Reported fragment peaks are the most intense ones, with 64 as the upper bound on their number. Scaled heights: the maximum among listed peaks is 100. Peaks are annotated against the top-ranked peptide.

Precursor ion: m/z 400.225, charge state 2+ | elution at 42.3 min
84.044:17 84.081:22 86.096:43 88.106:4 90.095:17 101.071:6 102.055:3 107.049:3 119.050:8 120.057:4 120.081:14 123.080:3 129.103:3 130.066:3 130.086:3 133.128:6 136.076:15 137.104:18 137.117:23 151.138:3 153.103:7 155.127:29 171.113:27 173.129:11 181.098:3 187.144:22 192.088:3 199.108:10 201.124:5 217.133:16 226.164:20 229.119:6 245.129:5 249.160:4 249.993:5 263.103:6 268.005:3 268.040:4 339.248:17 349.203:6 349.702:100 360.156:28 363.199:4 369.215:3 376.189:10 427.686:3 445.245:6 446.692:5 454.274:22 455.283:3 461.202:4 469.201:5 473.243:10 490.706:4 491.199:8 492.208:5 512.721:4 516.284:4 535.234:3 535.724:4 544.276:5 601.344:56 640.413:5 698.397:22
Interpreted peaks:
86.096  Imm-L/I
120.081  Imm-F
137.117  y1-H2O
155.127  y1
171.113  a2
181.098  b2-H2O
199.108  b2
201.124  DL-CO internal
217.133  PF-CO internal
226.164  y2
229.119  DL internal
245.129  PF internal
263.103  FD internal
339.248  y3
349.702  y6++
360.156  PFD internal
376.189  FDL internal
454.274  y4
461.202  b4
473.243  PFDL internal
544.276  PFDLA internal
601.344  y5
698.397  y6
Call: TPFDLAK[+8.0142]
Confidence: 0.99
Also possible: n/a
Modifications: a heavy SILAC label on K7; Molecular formula: C31[13C]6H58N6[15N]2O11; Explained intensity: 64%; Backbone bonds with an ion: 6 of 6; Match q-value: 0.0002; From protein: Activating signal cointegrator 1 (TRIP4, Q15650); Position in protein: 129-135; Order taken from the database: none

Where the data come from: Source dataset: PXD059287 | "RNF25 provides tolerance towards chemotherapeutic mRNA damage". Biological source: Homo sapiens. The study asks how cells tolerate RNA damage caused by the chemotherapeutic nucleoside analogue azacytidine, and identifies RNF25 as a resistance factor and GCN1/GCN2 as mediators of the integrated stress response. Triple-SILAC-labelled HAP1 cells of different genotypes (control AAVS, RNF25, GCN1 or GCN2 knockout) were treated with cytidine or azacytidine for 4 hours. Labels were pooled, and ubiquitylome (diGly) and phosphoproteome enrichments were analysed. Conditions of this sample: strain: HAP1; material: cells; dose: 5 µM; time: 4 hours; extract: diGly (ubiquitin remnant) peptide enrichment. The peptides result from digestion with trypsin. Note that the data were acquired on Q Exactive Plus with HCD fragmentation.